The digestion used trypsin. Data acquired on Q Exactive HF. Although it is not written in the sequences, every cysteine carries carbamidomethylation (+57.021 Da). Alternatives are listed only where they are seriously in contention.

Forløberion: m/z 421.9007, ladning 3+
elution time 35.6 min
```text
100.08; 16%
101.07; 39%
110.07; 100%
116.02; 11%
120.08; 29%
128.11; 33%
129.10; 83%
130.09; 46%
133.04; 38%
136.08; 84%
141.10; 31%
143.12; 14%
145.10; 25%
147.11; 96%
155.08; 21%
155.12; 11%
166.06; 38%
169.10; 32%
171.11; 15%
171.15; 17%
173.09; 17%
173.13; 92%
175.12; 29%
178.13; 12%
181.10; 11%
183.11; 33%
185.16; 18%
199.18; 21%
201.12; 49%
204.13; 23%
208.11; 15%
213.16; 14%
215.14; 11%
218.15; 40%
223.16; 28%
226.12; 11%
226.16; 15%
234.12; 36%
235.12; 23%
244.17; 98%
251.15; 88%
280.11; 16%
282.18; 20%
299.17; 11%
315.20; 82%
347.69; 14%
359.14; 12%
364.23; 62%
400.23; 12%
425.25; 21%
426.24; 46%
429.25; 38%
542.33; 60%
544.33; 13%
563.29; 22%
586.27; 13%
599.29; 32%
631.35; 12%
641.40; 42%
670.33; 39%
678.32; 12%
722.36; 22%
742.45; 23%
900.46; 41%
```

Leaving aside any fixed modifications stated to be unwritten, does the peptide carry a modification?
Negative.

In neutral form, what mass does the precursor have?
1262.680 Da. Working: subtract the proton mass 1.00728 from the m/z, then multiply by 3.

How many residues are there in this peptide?
11 residues.

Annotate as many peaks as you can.
110.07	immonium H
147.11	y1
129.10	y1-H2O
315.20	y3
364.23	b3
542.33	y5
201.12	y2-NH3
130.09	y1-NH3
426.24	y4-NH3
900.46	y8
218.15	y2
101.07	immonium Q
133.04	immonium C(cam)
722.36	b6
199.18	a2
425.25	y4-H2O
544.33	b5-H2O
586.27	internal PTCVQ
359.14	internal PTC

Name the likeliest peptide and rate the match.
ILHPTCVQPAK
Certainty: 0.95
Close rivals: IHLPTCVQPAK (0.05)
These differ by one swap of neighbours.